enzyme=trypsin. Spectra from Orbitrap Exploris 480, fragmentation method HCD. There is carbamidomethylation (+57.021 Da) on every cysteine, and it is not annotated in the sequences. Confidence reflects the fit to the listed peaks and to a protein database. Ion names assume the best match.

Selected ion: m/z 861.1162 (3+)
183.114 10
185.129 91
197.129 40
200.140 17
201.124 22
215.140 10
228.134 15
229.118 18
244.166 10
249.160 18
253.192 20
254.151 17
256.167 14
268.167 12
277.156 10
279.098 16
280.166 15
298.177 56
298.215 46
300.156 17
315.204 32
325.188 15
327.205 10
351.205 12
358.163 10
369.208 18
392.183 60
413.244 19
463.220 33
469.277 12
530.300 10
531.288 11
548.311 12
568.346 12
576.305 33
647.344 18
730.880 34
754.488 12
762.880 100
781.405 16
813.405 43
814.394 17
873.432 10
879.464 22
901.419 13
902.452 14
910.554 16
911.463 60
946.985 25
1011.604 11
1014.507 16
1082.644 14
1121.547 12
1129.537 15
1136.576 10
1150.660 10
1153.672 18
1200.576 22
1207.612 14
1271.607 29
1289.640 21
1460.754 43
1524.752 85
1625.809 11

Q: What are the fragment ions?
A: 315.204 = y3, 530.300 = y5, 814.394 = y7, 901.419 = y8, 1014.507 = y9, 1129.537 = y10, 1200.576 = y11, 1271.607 = y12, 1524.752 = y15, 762.880 = y15^2+, 1625.809 = y16, 813.405 = y16^2+, 911.463 = y18^2+, 946.985 = y19^2+, 185.129 = b2, 298.215 = b3, 576.305 = b5, 200.140 = y2-H2O, 201.124 = y2-NH3, 298.177 = y3-NH3, 1136.576 = y11-CH4SO, 1207.612 = y12-CH4SO, 1460.754 = y15-CH4SO, 730.880 = y15-CH4SO^2+, 781.405 = y16-CH4SO^2+, 879.464 = y18-CH4SO^2+, 902.452 = y18-H2O^2+, 548.311 = a5, 197.129 = PV internal, 228.134 = GVA internal, 229.118 = DI internal, 249.160 = LY-CO internal, 254.151 = PGV internal, 268.167 = APV internal, 277.156 = LY internal, 279.098 = YD internal, 300.156 = DIA internal, 325.188 = PGVA internal, 392.183 = LYD internal, 463.220 = ALYD internal

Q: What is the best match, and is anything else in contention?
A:
1) LALYDIAPVTPGVAADLSHM[Oxidation]NTPAK (99%)
Likely also present: AALAAAVAATGVPALVQAR (2+), giving 256.167 = b3, 327.205 = b4, 469.277 = b6, 568.346 = b7, 910.554 = y9, 1011.604 = y10, 1153.672 = y12